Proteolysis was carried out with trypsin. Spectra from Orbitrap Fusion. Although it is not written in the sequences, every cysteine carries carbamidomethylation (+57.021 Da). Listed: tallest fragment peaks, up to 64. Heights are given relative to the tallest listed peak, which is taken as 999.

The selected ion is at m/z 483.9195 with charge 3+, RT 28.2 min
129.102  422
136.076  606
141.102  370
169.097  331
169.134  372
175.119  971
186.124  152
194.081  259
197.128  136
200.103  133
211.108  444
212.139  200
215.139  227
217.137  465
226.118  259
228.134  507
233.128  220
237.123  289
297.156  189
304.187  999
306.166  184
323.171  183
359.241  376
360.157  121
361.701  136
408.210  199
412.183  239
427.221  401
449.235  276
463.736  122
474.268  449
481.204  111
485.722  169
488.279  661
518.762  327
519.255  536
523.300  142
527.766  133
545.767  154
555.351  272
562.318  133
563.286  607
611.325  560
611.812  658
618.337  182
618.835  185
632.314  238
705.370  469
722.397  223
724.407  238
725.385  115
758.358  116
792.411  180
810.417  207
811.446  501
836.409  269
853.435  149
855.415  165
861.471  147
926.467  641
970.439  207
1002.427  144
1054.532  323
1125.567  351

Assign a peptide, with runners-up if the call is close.
VQPAQDSLHDIAR (prob. 0.99)

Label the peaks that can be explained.
141.102  PA-CO internal
169.097  PA internal
175.119  y1
200.103  AQ internal
211.108  b2-NH3
226.118  QP internal
228.134  b2
297.156  QPA internal
306.166  y5 2+
359.241  y3
408.210  y11 3+
412.183  PAQD internal
463.736  y8 2+
474.268  y4
518.762  y9-H2O 2+
519.255  y9-NH3 2+
527.766  y9 2+
563.286  y10 2+
611.325  y5
611.812  y11 2+
724.407  y6
811.446  y7
926.467  y8
1054.532  y9
1125.567  y10